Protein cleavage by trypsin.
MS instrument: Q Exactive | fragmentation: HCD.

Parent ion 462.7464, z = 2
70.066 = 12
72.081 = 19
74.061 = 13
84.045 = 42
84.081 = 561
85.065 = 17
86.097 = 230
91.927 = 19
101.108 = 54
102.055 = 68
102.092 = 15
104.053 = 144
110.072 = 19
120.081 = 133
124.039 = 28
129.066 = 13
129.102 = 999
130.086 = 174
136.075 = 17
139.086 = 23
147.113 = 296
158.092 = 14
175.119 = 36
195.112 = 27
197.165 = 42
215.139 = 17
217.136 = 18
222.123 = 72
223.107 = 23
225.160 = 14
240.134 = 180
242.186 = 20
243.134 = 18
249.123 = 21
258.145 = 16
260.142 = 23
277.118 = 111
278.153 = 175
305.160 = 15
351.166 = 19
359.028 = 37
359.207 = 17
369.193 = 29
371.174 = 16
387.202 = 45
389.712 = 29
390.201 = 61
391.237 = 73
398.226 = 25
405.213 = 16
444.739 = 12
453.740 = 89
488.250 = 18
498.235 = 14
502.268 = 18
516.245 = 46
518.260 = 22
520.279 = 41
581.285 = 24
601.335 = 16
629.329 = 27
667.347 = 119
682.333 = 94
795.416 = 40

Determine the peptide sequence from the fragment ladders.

The precursor sits at m/z 462.7464 with charge 2+, so the neutral mass is 923.478 Da.

The y ladder begins at 19.018 (water plus a proton) and is read from the C-terminus:
y1 147.113: +128.095 = K
y2 278.153: +131.040 = M
y3 391.237: +113.084 = L/I
y4 520.279: +129.042 = E
y5 667.347: +147.068 = F
Gap from the last y ion to MH+: 257.14 = maybe E + K, or R + T; order not shown

b ladder as read from the N-terminus, with a proton (1.007) as the base:
b2 258.145: +257.138 = maybe E + K, or R + T; order not shown
b3 405.213: +147.068 = F

What the steps support is {257.138}FELMK; they leave the rest open. L is written for L/I.

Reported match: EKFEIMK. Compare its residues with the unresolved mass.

257.138: EK, 257.138 by calculation
Whole peptide: calculated 923.479 Da, measured 923.478.

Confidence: 99%
Interpreted peaks:
ion	m/z
y1	147.113
y2	278.153
y3	391.237
y4	520.279
y5	667.347
y6++	398.226
b2	258.145
b3	405.213
y1-H2O	129.102
y1-NH3	130.086
y2-H2O	260.142
y4-H2O	502.268
y6-NH3++	389.712
b2-H2O	240.134
b3-H2O	387.202
b4-H2O	516.245
b5-H2O	629.329
a1	102.055
precursor-H2O++	453.740
int. EI-CO	215.139
int. EI	243.134
int. FE-CO	249.123
int. FE	277.118
int. FEI	390.201
imm E-H2O	84.045
imm K-NH3	84.081
imm L/I	86.097
imm K	101.108
imm M	104.053
imm F	120.081